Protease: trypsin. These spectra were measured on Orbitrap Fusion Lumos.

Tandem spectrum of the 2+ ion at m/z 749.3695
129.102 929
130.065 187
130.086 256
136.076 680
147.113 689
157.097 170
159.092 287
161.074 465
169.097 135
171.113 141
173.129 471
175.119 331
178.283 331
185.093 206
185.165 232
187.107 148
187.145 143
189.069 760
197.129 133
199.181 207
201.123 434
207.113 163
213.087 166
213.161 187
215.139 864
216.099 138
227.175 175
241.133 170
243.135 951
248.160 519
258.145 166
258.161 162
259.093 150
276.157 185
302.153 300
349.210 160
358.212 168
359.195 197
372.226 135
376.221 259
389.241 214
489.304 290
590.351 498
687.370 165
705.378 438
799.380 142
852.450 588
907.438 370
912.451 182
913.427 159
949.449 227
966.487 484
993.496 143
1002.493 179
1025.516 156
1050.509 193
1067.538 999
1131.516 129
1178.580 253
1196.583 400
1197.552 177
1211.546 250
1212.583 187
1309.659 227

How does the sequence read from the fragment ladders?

A neutral mass of 1496.724 Da follows from the precursor at m/z 749.3695 with charge 2+.

y fragments, read from the C-terminus, starting with one water and one proton (19.018):
y1 147.113: +128.095 = K
y2 248.160: +101.047 = T
y3 376.221: +128.061 = Q
y4 489.304: +113.083 = L/I
y5 590.351: +101.047 = T
y6 705.378: +115.027 = a mass that would fit D
y7 852.450: +147.072 = F
y8 966.487: +114.037 = N
y9 1067.538: +101.051 = T
y10 1196.583: +129.045 = E
y11 1309.659: +113.076 = L/I
From the final y ion to the whole peptide (MH+): 188.07 = possibly G + M, or S + T

b ions read from the N-terminal end; the starting point is a proton (1.007):
b2 189.069: +188.062 = possibly G + M, or S + T
b3 302.153: +113.084 = L/I

Combined: <gap 188.062>LETNF<gap 115.027>TLQTK. These steps give only the mass of each gap. I and L are not distinguished.

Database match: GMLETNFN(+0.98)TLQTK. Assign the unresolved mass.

The gap of 188.062 is GM, calculated 188.062.
The gap of 115.027 is N(+0.98), calculated 115.027.
Calculated mass 1496.718 Da; observed 1496.724 Da.

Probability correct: 0.99
Ions assigned:
129.10  y1-H2O
130.09  y1-NH3
147.11  y1
161.07  a2
187.15  TL-CO internal
189.07  b2
197.13  TL-H2O internal
215.14  TL internal
216.10  TN internal
243.14  LE internal
248.16  y2
302.15  b3
358.21  y3-H2O
359.20  y3-NH3
376.22  y3
489.30  y4
590.35  y5
687.37  y6-H2O
705.38  y6
852.45  y7
966.49  y8
1050.51  y9-NH3
1067.54  y9
1178.58  y10-H2O
1196.58  y10
1309.66  y11